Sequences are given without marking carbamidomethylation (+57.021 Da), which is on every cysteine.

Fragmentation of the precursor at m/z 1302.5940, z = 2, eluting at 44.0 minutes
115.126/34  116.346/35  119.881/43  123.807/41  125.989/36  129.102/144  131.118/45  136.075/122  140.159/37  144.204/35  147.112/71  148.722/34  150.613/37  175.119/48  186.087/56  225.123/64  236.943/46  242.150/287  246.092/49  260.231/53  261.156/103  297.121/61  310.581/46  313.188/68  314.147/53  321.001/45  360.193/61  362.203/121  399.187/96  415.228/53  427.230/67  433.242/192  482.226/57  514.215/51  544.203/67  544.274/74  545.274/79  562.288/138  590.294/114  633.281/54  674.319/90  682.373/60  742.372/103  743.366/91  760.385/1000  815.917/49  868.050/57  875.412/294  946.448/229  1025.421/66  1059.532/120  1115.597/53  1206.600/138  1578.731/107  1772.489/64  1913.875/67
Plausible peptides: {"IQANYTGYDGDAEFLADPTEATNK": "99%"}
PTMs: none | Molecular formula: C113H166N28O43 | Calculated mass: 2603.1664 Da | Neutral mass: 2603.173 Da | Termini: one end was not made by the enzyme
Explained peaks: 129.102: y1-H2O, 136.075: imm. Y, 147.112: y1, 186.087: internal-AN, 225.123: b2-NH3, 242.150: b2, 261.156: y2, 313.188: b3, 314.147: internal-QAN, 362.203: y3, 399.187: internal-PTEA, 415.228: y4-H2O, 427.230: b4, 433.242: y4, 544.274: y5-H2O, 562.288: y5, 590.294: b5, 674.319: b6-NH3, 742.372: y7-H2O, 760.385: y7, 875.412: y8, 946.448: y9, 1059.532: y10, 1206.600: y11, 1578.731: y15

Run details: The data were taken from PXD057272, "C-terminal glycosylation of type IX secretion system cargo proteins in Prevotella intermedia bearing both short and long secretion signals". Material from Prevotella intermedia ATCC 25611 = DSM 20706 was analysed. The sample: strain: ATCC 25611; medium: brain-heart infusion and tryptic soy broth with hemin, vitamin K and cysteine; time: 24 h growth. Proteins were cut into peptides with trypsin. Source instrument: Orbitrap Fusion Lumos.